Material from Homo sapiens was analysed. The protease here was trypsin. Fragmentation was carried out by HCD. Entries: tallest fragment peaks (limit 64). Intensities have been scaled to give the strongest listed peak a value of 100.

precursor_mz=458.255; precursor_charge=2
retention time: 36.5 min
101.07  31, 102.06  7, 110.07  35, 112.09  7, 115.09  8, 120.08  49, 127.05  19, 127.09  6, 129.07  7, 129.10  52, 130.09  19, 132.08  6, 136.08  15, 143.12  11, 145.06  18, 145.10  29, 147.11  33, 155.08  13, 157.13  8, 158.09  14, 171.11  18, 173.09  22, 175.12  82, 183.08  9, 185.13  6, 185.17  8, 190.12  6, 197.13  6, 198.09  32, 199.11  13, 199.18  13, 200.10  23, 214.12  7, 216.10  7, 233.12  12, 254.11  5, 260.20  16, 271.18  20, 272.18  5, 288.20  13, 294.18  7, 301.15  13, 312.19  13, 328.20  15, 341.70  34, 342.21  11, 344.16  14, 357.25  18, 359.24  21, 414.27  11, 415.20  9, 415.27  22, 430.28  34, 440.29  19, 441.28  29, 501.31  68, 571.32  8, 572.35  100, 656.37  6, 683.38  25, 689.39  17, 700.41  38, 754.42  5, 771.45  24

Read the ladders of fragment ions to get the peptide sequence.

The precursor sits at m/z 458.255 with charge 2+, so the neutral mass is 914.495 Da.

y series read C-terminus first; origin at water plus a proton (19.018):
y1 175.12: +156.10 = R
y2 288.20: +113.08 = L/I
y3 359.24: +71.04 = A
y4 430.28: +71.04 = A
y5 501.31: +71.03 = A
y6 572.35: +71.04 = A
y7 700.41: +128.06 = Q
y8 771.45: +71.04 = A
Subtract the last y ion from the whole peptide (MH+): 144.05 = a gap that may be G + S (this step gives no order)

b fragments, read from the N-terminus, starting with one proton (1.007):
b(n) 145.06: +144.05 = a gap that may be G + S (this step gives no order)
b(n) 216.10: +71.04 = A
b(n) 344.16: +128.06 = Q
b(n) 415.20: +71.04 = A

So far the sequence reads [144.05 Da]AQAAAALR, with masses in place of the unread parts. Mass does not tell L from I, so L stands for either.

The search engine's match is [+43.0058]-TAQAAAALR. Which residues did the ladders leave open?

144.05 = [+43.0058]-T (calculated 144.053)
Calculated mass 914.493 Da; observed 914.495 Da.

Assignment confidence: 0.99
Fragment assignments:
175.12 y1
288.20 y2
359.24 y3
430.28 y4
501.31 y5
572.35 y6
700.41 y7
771.45 y8
145.06 b1
216.10 b2
344.16 b3
415.20 b4
158.09 y1-NH3
271.18 y2-NH3
342.21 y3-NH3
683.38 y7-NH3
754.42 y8-NH3
198.09 b2-H2O
157.13 int(AL-CO)
185.13 int(AL)
200.10 int(AQ)
214.12 int(AAA)
101.07 immonium Q
112.09 immonium R-NH3